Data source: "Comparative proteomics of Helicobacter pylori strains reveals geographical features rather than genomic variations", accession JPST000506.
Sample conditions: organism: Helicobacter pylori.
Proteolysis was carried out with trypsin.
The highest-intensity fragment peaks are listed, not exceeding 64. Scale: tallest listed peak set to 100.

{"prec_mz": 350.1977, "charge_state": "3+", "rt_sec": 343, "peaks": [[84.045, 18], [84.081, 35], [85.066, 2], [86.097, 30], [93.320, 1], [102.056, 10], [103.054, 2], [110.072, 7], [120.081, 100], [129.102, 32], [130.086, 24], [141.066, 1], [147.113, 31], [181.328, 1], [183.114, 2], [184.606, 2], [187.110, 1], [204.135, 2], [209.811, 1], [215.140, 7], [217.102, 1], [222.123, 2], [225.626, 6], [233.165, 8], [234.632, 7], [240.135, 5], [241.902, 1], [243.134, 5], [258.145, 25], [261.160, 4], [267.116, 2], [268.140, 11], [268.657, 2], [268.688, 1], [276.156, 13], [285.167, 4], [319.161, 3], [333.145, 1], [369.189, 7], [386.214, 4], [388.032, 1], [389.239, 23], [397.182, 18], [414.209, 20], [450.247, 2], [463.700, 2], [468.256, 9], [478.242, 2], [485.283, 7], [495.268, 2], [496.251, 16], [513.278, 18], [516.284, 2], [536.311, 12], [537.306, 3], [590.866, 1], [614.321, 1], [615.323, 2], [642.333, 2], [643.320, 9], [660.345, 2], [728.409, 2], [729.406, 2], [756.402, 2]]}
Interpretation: QREVFLEK
Assignment confidence: 99%
Molecular formula: C47H77N13O14 | Precursor error: -0.0 ppm | Intensity explained: 85% | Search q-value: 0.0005 | Neutral mass: 1047.571 Da
Peak annotations: 120.08 (F immonium) | 84.08 (K-NH3 immonium) | 129.10 (y1-H2O) | 147.11 (y1) | 86.10 (L/I immonium) | 258.15 (y2-H2O) | 130.09 (y1-NH3) | 389.24 (y3) | 414.21 (b3) | 397.18 (b3-NH3) | 84.05 (E-H2O immonium) | 513.28 (b4) | 496.25 (b4-NH3) | 276.16 (y2) | 536.31 (y4) | 268.14 (b2-NH3) | 102.06 (E immonium) | 643.32 (b5-NH3) | 233.17 (int FL-CO) | 485.28 (a4) | 215.14 (int LE-CO) | 243.13 (int LE) | 386.21 (a3) | 285.17 (b2) | 261.16 (int FL) | 756.40 (b6-NH3) | 642.33 (b5-H2O) | 268.66 (y4²⁺) | 495.27 (b4-H2O) | 660.35 (b5)